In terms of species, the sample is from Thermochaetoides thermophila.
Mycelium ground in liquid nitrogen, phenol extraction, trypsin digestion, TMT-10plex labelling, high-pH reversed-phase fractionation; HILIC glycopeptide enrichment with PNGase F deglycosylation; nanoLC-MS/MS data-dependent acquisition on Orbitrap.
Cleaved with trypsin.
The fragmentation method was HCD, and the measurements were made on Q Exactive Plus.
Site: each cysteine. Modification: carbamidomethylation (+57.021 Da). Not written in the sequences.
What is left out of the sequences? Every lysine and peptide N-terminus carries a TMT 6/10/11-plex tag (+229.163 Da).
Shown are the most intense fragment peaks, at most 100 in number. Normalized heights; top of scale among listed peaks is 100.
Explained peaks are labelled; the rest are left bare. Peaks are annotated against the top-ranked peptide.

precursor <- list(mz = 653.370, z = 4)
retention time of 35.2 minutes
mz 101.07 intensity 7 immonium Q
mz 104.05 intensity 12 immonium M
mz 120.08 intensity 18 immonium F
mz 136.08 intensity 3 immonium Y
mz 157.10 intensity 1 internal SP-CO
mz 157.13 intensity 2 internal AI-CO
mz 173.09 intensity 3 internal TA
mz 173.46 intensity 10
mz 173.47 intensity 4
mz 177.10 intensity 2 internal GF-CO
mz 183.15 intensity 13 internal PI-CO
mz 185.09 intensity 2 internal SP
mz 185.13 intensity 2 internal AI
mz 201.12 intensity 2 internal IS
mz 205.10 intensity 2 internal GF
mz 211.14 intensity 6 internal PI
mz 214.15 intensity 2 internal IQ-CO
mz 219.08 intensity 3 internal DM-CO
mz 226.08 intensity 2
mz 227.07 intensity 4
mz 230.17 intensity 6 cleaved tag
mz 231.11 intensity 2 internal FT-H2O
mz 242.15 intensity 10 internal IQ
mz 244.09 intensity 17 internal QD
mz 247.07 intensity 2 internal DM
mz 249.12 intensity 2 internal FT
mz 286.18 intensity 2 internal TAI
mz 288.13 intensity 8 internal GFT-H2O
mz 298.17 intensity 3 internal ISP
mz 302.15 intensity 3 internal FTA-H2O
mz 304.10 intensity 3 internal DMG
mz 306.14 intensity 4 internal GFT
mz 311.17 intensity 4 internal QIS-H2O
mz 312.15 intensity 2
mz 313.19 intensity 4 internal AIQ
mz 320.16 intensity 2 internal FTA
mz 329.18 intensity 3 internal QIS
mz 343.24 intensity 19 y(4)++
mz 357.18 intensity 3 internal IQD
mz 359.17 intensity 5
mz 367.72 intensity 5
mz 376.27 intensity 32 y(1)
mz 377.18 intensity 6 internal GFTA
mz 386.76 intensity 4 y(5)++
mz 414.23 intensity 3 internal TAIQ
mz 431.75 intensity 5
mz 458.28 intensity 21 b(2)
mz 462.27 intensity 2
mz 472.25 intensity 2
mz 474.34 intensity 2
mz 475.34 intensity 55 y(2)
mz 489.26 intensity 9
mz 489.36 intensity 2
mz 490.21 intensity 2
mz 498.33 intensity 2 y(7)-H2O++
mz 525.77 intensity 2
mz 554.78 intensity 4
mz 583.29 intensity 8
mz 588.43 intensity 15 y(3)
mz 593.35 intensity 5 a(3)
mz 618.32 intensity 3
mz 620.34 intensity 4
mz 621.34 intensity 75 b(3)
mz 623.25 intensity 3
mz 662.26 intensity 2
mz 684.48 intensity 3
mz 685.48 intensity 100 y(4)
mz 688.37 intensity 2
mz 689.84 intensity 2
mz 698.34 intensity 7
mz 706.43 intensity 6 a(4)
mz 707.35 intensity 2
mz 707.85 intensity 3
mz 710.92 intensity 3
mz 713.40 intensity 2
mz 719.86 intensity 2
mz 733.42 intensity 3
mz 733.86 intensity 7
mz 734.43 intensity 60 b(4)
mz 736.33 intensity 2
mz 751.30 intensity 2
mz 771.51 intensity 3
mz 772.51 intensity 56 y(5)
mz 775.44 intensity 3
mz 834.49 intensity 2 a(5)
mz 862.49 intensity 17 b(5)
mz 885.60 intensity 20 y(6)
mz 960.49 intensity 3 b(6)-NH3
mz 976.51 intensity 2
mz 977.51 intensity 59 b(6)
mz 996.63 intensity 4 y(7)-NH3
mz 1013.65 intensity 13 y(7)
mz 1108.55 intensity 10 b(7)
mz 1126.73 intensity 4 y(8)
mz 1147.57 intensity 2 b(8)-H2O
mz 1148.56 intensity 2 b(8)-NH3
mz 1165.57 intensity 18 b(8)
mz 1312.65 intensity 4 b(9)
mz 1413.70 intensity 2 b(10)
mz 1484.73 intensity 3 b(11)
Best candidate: LDYIQDMGFTAIQISPIVK
Conf.: near certain, 99%
Modifications: only the fixed ones
Elemental formula: C115[13C]8H198N24[15N]2O33S
Calculated monoisotopic mass: 2609.4544 Da
Protein match: alpha-amylase (CTHT_0020660, G0S3D9)
Protein's organism: Chaetomium thermophilum
Precursor neutral mass: 2609.451 Da
Stretches of unproven order: L1-D2